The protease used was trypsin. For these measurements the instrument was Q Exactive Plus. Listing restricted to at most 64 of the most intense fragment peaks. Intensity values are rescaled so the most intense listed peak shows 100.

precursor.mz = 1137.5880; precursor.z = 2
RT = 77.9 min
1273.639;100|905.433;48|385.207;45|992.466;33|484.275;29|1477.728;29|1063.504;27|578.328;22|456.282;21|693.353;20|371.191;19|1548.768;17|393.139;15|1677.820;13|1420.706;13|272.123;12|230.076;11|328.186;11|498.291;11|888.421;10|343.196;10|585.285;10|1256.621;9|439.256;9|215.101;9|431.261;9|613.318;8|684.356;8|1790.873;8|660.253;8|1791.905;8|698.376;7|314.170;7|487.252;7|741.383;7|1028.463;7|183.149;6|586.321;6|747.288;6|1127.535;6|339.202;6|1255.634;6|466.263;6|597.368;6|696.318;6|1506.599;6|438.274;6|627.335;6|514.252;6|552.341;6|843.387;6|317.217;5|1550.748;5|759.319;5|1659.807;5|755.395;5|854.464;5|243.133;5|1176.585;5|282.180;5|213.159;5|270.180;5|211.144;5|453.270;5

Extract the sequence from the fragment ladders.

The precursor ion at m/z 1137.5880 carries charge 2+, so its neutral mass is 2273.161 Da.

We read the y series from the C-terminus, starting from water plus a proton (19.018):
y? 317.217: +298.199 = a stretch that the mass alone does not identify
y? 431.261: +114.044 = N
y? 578.328: +147.067 = F
y? 693.353: +115.025 = D
y? 905.433: +212.080 = a gap, perhaps D + P
y? 992.466: +87.033 = S
y? 1063.504: +71.038 = A
y? 1176.585: +113.081 = L/I
y? 1273.639: +97.054 = P
y? 1420.706: +147.067 = F
y? 1477.728: +57.022 = G
y? 1548.768: +71.040 = A
y? 1677.820: +129.052 = E
From the last y ion to the whole peptide (MH+): 596.35 = a stretch that the mass alone does not identify

b series, reading in from the N-terminus, initial value a proton (1.007):
b? 270.180: +269.173 = a gap, perhaps L/I + R
b? 385.207: +115.027 = D
b? 484.275: +99.068 = V
b? 854.464: +370.189 = a stretch that the mass alone does not identify

The complement of y 1677.820 lies 113.08 from b 484.275: L/I

These steps get as far as (269.173 Da)DVLEAGFPLAS(212.080 Da)DFN(298.199 Da), leaving the gaps open. L is written for L/I.

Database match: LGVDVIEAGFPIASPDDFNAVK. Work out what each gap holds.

269.173: LGV, 269.174 by calculation
212.080: PD, 212.080 by calculation
298.199: AVK, 298.200 by calculation
Calculated mass 2273.158 Da; observed 2273.161 Da.

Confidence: firm
Peak identities: y3+ = 317.217, y4+ = 431.261, y5+ = 578.328, y6+ = 693.353, y8+ = 905.433, y9+ = 992.466, y10+ = 1063.504, y11+ = 1176.585, y12+ = 1273.639, y13+ = 1420.706, y14+ = 1477.728, y15+ = 1548.768, y16+ = 1677.820, b3+ = 270.180, b4+ = 385.207, b5+ = 484.275, b9+ = 854.464, y12-H2O+ = 1255.634, y12-NH3+ = 1256.621, y16-H2O+ = 1659.807, b5-H2O+ = 466.263, a5+ = 456.282, int. PI-CO = 183.149, int. PI = 211.144, int. VI = 213.159, int. VD = 215.101, int. IE = 243.133, int. GVD = 272.123, int. PIA = 282.180, int. VDV = 314.170, int. DVI = 328.186, int. GVDV = 371.191